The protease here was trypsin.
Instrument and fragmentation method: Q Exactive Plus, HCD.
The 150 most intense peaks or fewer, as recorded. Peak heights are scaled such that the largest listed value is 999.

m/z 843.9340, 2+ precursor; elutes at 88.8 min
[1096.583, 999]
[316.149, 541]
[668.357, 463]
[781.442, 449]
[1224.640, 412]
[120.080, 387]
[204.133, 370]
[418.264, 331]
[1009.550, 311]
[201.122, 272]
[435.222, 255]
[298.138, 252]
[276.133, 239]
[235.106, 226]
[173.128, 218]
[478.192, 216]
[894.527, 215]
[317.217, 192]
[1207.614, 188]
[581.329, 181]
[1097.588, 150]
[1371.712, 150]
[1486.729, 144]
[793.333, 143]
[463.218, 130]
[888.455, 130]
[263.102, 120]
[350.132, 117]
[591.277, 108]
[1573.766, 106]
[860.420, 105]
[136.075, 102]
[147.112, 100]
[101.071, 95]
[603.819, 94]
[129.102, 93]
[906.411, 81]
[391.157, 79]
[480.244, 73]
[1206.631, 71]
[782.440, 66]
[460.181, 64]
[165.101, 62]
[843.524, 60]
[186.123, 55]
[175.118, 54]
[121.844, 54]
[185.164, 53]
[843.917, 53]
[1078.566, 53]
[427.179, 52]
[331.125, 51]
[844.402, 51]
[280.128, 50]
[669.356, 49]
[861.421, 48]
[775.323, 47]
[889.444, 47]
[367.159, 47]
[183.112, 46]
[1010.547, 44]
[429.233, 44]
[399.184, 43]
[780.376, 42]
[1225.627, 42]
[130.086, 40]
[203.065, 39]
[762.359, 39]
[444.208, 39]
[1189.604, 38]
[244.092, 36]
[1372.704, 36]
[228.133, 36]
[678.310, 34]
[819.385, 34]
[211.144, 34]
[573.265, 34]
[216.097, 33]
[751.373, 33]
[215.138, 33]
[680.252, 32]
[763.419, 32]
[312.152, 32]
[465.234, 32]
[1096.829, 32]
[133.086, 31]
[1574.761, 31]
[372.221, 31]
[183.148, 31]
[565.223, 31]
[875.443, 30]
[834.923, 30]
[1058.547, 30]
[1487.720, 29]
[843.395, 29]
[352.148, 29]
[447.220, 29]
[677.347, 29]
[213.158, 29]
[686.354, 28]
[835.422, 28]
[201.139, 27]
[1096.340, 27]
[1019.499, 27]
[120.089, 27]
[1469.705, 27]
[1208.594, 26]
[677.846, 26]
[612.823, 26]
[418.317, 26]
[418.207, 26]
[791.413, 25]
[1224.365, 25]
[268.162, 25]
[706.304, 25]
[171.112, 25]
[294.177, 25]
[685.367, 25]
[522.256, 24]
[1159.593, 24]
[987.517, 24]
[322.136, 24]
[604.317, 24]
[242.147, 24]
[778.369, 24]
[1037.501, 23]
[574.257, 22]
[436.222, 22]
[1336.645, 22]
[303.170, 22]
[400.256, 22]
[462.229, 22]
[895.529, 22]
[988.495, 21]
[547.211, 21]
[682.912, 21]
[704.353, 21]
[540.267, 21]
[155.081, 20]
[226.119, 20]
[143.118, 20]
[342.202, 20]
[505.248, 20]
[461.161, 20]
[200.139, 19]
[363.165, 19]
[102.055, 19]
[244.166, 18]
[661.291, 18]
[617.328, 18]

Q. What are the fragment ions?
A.
  1096.583 y10+
  316.149 b3+
  668.357 y6+
  781.442 y7+
  1224.640 y11+
  120.080 imm(F)
  204.133 y2+
  418.264 y4+
  1009.550 y9+
  201.122 b2+
  435.222 a4+
  298.138 b3-H2O+
  276.133 internal-FQ
  235.106 internal-DF-CO
  173.128 a2+
  478.192 internal-SDFQ
  894.527 y8+
  317.217 y3+
  1207.614 y11-NH3+
  581.329 y5+
  1097.588 y10+ iso1
  1371.712 y12+
  1486.729 y13+
  793.333 b7+
  463.218 b4+
  263.102 internal-DF
  350.132 internal-SDF
  591.277 b5+
  1573.766 y14+
  136.075 imm(Y)
  147.112 y1+
  101.071 imm(Q)
  603.819 y11-H2O++
  129.102 y1-H2O+
  906.411 b8+
  391.157 internal-DFQ
  1206.631 y11-H2O+
  782.440 y7+ iso1
  186.123 y2-H2O+
  1078.566 y10-H2O+
  331.125 internal-QSD
  669.356 y6+ iso1
  775.323 b7-H2O+
  183.112 b2-H2O+
  1010.547 y9+ iso1
  429.233 internal-SDIL
  130.086 y1-NH3+
  203.065 internal-SD
  444.208 internal-QSDI
  1372.704 y12+ iso1
  678.310 b6+
  573.265 b5-H2O+
  216.097 internal-QS
  215.138 internal-TL
  465.234 internal-LSYT
  1574.761 y14+ iso1
  834.923 precursor-H2O++
  1487.720 y13+ iso1
  352.148 internal-SYT
  677.347 y12-H2O++
  686.354 y12++
  835.422 precursor-H2O++ iso1
  1019.499 b9+
  1469.705 y13-NH3+
  677.846 y12-H2O++ iso1
  612.823 y11++
  171.112 internal-LG
  604.317 y11-H2O++ iso1
  436.222 a4+ iso1
  400.256 y4-H2O+
  895.529 y8+ iso1
  143.118 internal-LG-CO
  342.202 internal-DIL
  363.165 internal-FQS

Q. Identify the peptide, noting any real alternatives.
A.
1) ISDFQSDILSYTLGK	99%

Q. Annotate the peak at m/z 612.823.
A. m/z 612.823 is y11++: the last 11 residues (QSDILSYTLGK), charge 2+.

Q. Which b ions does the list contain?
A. b2, b3, b4, b5, b6, b7, b8 and b9.

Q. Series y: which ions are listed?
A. y1, y2, y3, y4, y5, y6, y7, y8, y9, y10, y11, y12, y13 and y14.